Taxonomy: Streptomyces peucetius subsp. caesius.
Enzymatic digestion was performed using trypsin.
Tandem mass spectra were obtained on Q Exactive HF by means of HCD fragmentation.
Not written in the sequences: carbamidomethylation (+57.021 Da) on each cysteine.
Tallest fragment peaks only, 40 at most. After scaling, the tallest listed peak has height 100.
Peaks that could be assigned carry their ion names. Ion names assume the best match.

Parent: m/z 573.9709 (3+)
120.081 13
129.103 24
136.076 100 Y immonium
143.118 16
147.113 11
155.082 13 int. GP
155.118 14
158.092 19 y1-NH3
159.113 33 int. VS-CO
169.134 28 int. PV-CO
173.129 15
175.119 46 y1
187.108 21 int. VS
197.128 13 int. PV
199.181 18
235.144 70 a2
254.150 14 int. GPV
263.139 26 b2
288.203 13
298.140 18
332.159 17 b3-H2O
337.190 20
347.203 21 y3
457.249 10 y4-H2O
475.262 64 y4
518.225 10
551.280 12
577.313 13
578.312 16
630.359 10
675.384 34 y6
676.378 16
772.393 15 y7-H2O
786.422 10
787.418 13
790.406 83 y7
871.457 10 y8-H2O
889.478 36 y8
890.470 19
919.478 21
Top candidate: YVSVEGPVVDTVQATR
Reliability: fairly confident, 90%
Monoisotopic mass: 1718.8839 Da | Precursor mass error: +4.0 ppm | Share of listed intensity explained: 69% | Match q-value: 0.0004 | Neutral mass: 1718.891 Da